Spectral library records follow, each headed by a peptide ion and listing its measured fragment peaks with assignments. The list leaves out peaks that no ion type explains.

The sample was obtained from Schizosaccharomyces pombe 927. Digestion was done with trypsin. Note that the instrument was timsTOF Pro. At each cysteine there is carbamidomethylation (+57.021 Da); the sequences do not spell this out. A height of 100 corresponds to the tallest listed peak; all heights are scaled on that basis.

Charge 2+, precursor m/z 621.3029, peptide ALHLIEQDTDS
mass:322.186; intensity:100; ion:b(3)
mass:407.278; intensity:18; ion:a(4)
mass:435.269; intensity:93; ion:b(4)
mass:548.361; intensity:58; ion:b(5)
mass:677.395; intensity:87; ion:b(6)
mass:920.487; intensity:21; ion:b(8)
Estimated confidence: 0.99

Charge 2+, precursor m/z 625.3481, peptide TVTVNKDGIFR
mass:302.170; intensity:16; ion:b(3)
mass:383.225; intensity:9; ion:b(4)-H2O
mass:425.234; intensity:19; ion:y(7)++
mass:474.758; intensity:14; ion:y(8)++
mass:492.294; intensity:18; ion:y(4)
mass:516.279; intensity:22; ion:y(9)-H2O++
mass:574.822; intensity:20; ion:y(10)++
mass:590.298; intensity:7; ion:y(5)-NH3
mass:607.325; intensity:29; ion:y(5)
mass:735.417; intensity:10; ion:y(6)
mass:832.423; intensity:33; ion:y(7)-NH3
mass:849.456; intensity:48; ion:y(7)
mass:931.495; intensity:11; ion:y(8)-NH3
mass:948.534; intensity:21; ion:y(8)
mass:1049.575; intensity:10; ion:y(9)
mass:1249.696; intensity:100; ion:precursor
Estimated confidence: 0.99

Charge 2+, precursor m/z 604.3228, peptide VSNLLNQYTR
mass:283.137; intensity:13; ion:b(3)-H2O
mass:341.215; intensity:7; ion:internal-NLL
mass:422.208; intensity:6; ion:y(3)-NH3
mass:439.232; intensity:16; ion:y(3)
mass:546.279; intensity:7; ion:y(9)-NH3++
mass:550.263; intensity:9; ion:y(4)-NH3
mass:567.287; intensity:13; ion:y(4)
mass:663.313; intensity:10; ion:y(5)-H2O
mass:664.305; intensity:10; ion:y(5)-NH3
mass:681.331; intensity:98; ion:y(5)
mass:794.414; intensity:100; ion:y(6)
mass:907.496; intensity:16; ion:y(7)
mass:908.507; intensity:17; ion:y(7) iso1
mass:1021.540; intensity:14; ion:y(8)
mass:1090.552; intensity:9; ion:y(9)-H2O
mass:1108.577; intensity:33; ion:y(9)
Estimated confidence: 0.99

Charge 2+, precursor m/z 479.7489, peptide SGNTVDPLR
mass:241.089; intensity:8; ion:b(3)-H2O
mass:250.648; intensity:7; ion:y(4)++
mass:332.156; intensity:6; ion:a(4)
mass:342.137; intensity:11; ion:b(4)-H2O
mass:360.154; intensity:8; ion:b(4)
mass:385.255; intensity:100; ion:y(3)
mass:399.212; intensity:5; ion:y(7)-NH3++
mass:427.722; intensity:7; ion:y(8)-NH3++
mass:471.236; intensity:9; ion:precursor-NH3++
mass:483.253; intensity:11; ion:y(4)-NH3
mass:500.281; intensity:55; ion:y(4)
mass:599.349; intensity:90; ion:y(5)
mass:682.393; intensity:5; ion:y(6)-H2O
mass:683.379; intensity:5; ion:y(6)-NH3
mass:700.399; intensity:47; ion:y(6)
mass:796.432; intensity:7; ion:y(7)-H2O
mass:814.440; intensity:24; ion:y(7)
mass:854.444; intensity:20; ion:y(8)-NH3
Estimated confidence: 0.99

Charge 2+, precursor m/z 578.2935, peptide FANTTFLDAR
mass:246.156; intensity:7; ion:y(2)
mass:344.155; intensity:5; ion:y(3)-NH3
mass:361.183; intensity:11; ion:y(3)
mass:376.189; intensity:9; ion:internal-FLD
mass:460.241; intensity:11; ion:y(8)-H2O++
mass:474.265; intensity:30; ion:y(4)
mass:604.312; intensity:4; ion:y(5)-NH3
mass:621.337; intensity:86; ion:y(5)
mass:722.382; intensity:100; ion:y(6)
mass:823.434; intensity:32; ion:y(7)
mass:920.456; intensity:37; ion:y(8)-NH3
mass:937.474; intensity:35; ion:y(8)
mass:938.475; intensity:40; ion:y(8) iso1
mass:1008.514; intensity:37; ion:y(9)
Estimated confidence: 0.99